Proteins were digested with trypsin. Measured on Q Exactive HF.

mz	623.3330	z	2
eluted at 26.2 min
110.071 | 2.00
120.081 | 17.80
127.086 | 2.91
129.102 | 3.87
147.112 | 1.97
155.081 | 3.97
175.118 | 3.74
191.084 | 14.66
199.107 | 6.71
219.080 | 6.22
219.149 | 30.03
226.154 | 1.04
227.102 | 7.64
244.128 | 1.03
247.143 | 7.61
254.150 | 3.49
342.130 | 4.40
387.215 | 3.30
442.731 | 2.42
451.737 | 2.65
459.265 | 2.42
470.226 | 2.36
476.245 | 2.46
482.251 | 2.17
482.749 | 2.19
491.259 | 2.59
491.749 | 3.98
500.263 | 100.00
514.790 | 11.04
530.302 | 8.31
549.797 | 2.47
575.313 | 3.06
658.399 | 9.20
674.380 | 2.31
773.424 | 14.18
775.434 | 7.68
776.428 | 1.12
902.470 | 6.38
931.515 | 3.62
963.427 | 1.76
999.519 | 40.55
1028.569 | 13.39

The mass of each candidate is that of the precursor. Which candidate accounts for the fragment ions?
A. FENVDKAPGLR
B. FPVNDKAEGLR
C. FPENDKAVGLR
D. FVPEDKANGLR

(D)
Ion matches (b and y): 2 for A, 4 for B, 2 for C and 12 for D.

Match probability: 0.99
Labelled peaks: 120.08 imm. F, 175.12 y_1, 199.11 int(PE-CO), 219.15 a_2, 227.10 int(PE), 244.13 int(DK), 247.14 b_2, 342.13 int(PED), 387.22 y_7++, 442.73 y_8-H2O++, 451.74 y_8++, 459.27 y_4, 470.23 int(PEDK), 491.26 y_9-H2O++, 491.75 y_9-NH3++, 500.26 y_9++, 530.30 y_5, 549.80 y_10++, 658.40 y_6, 773.42 y_7, 902.47 y_8, 999.52 y_9
Probably mixed in: M[Oxidation]APGVTVVNSQK (2+, m/z 623.83): 147.11 y_1, 219.08 b_2, 476.25 y_4, 575.31 y_5, 674.38 y_6, 931.52 y_9, 1028.57 y_10